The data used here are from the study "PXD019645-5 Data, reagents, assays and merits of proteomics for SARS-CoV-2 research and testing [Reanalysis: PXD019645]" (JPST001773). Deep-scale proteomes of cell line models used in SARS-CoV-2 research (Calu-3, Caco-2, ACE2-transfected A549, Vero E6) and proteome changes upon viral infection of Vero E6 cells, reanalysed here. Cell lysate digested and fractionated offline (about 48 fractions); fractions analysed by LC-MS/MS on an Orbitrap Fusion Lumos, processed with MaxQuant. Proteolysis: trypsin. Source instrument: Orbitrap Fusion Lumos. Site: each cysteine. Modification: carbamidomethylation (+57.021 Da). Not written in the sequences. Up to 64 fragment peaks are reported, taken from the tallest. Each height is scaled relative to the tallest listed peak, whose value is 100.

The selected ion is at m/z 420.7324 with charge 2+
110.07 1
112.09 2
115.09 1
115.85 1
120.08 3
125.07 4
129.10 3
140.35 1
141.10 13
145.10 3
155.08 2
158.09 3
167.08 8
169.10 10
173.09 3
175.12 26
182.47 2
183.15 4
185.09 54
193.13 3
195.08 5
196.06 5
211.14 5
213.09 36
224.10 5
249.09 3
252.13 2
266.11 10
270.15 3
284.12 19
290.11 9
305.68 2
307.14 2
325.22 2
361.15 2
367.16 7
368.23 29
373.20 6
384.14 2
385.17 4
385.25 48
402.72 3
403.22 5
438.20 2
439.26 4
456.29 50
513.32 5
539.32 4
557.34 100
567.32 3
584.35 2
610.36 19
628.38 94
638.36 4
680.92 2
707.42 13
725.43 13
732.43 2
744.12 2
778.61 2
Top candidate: DPATAPLR - confident
PTMs: none | Molecular formula: C36H61N11O12 | Precursor error: +0.2 ppm | Matched intensity: 86% | Observed mass: 839.450 Da | Residues whose order the peaks leave open: P6-L7
Assignments:
112.09: immonium R-NH3
141.10: internal PA-CO
145.10: internal AT-CO
155.08: internal AT-H2O
158.09: y1-NH3
169.10: internal PA
173.09: internal AT
175.12: y1
183.15: internal PL-CO
185.09: a2
195.08: b2-H2O
211.14: internal PL
213.09: b2
252.13: internal PAT-H2O
266.11: b3-H2O
270.15: internal PAT
284.12: b3
305.68: y6-H2O++
367.16: b4-H2O
368.23: y3-NH3
385.17: b4
385.25: y3
438.20: b5-H2O
439.26: y4-NH3
456.29: y4
539.32: y5-H2O
557.34: y5
610.36: y6-H2O
628.38: y6
707.42: y7-H2O
725.43: y7